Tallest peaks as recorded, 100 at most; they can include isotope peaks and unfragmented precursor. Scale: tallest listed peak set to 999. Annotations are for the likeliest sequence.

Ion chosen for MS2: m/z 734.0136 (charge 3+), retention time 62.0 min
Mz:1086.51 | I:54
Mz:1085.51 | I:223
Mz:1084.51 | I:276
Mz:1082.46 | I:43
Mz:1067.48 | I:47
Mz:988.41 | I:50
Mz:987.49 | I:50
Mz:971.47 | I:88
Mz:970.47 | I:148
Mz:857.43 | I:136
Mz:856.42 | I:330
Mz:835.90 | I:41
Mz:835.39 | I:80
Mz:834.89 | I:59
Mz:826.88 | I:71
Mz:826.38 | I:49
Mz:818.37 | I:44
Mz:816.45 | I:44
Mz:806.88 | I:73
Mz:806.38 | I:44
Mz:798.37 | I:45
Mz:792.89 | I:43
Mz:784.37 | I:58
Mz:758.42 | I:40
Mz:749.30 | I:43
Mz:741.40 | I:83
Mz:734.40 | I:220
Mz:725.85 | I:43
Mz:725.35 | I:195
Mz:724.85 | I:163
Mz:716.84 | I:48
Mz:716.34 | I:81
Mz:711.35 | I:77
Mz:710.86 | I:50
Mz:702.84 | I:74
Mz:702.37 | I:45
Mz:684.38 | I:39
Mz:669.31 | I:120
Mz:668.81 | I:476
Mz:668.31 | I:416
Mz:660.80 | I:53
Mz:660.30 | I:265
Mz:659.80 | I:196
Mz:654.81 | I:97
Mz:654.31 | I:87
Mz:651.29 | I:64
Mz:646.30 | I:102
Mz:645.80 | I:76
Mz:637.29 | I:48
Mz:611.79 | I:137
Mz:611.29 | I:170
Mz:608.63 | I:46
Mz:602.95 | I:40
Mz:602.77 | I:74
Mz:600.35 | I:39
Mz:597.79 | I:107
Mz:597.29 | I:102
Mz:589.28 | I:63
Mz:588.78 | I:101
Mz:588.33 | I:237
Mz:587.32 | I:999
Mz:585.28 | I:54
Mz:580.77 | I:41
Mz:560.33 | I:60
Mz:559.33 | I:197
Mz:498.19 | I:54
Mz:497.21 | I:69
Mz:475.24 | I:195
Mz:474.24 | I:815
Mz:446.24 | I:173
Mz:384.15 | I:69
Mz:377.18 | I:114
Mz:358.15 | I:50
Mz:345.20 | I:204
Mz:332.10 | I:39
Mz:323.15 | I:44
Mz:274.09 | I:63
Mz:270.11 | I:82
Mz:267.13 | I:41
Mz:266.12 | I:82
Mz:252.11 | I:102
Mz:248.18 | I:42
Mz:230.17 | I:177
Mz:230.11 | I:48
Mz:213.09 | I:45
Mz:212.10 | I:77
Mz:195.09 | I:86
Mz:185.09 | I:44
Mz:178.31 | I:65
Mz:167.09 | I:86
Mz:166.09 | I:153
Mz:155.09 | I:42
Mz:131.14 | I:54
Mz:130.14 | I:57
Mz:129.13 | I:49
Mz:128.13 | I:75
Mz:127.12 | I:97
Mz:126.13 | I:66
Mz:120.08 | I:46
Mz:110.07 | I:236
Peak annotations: 166.09 = y1 +F, 267.13 = y2 +T, 345.20 = b1 +(tmt)-D, 474.24 = b2 +E, 587.32 = b3 +I, 684.38 = b4 +P, 741.40 = b5 +G, 856.42 = b6 +D, 970.47 = b7 +N, 1084.51 = b8 +N, 611.29 = b9++ +H, 668.31 = b10++ +N, 724.85 = b11++ +L, 806.38 = b12++ +Y, 834.89 = b13++ +G, 377.18 = y3-H2O, 1067.48 = b8-NH3, 602.77 = b9-NH3++, 659.80 = b10-NH3++, 716.34 = b11-NH3++, 826.38 = b13-NH3++, 446.24 = a2, 559.33 = a3, 167.09 = int GH-CO, 195.09 = int GH, 212.10 = int QT-H2O, 230.11 = int QT, 252.11 = int NH, 266.12 = int HQ, 270.11 = int PGD, 323.15 = int GHQ, 358.15 = int YGH, 384.15 = int PGDN, 498.19 = int PGDNN, 110.07 = immonium H, 120.08 = immonium F, 230.17 = whole tag, 126.13 = reporter ion, 127.12 = reporter ion, 128.13 = reporter ion, 129.13 = reporter ion, 130.14 = reporter ion, 131.14 = reporter ion, 475.24 = b2 iso1, 560.33 = a3 iso1, 588.33 = b3 iso1, 611.79 = b9++ iso1, 660.30 = b10-NH3++ iso1, 660.80 = b10-NH3++ iso2, 668.81 = b10++ iso1, 669.31 = b10++ iso2, 725.35 = b11++ iso1, 725.85 = b11++ iso2, 806.88 = b12++ iso1, 826.88 = b13-NH3++ iso1, 835.39 = b13++ iso1, 835.90 = b13++ iso2, 857.43 = b6 iso1, 971.47 = b7 iso1, 1085.51 = b8 iso1, 1086.51 = b8 iso2
Suggested sequence: (tmt)-DEIPGDNNHNLYGHQTF (confidence 99%)
Molecular formula: C93[13C]4H139N26[15N]O32 | Calculated mass: 2199.0184 Da | Explained intensity: 79% | From protein: Sucrase-isomaltase, intestinal (Sis, F8VQM5) | Organism: Mus musculus | Peptide ends: one end was not made by the enzyme | Stretches of unproven order: H14-Q15

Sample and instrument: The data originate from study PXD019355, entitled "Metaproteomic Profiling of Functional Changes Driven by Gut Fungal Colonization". Organism(s): Mus musculus. Recorded for this sample: material: jejunal tissue. Protein digestion was performed with trypsin. Fragmentation by HCD; spectra measured on Orbitrap Fusion Lumos.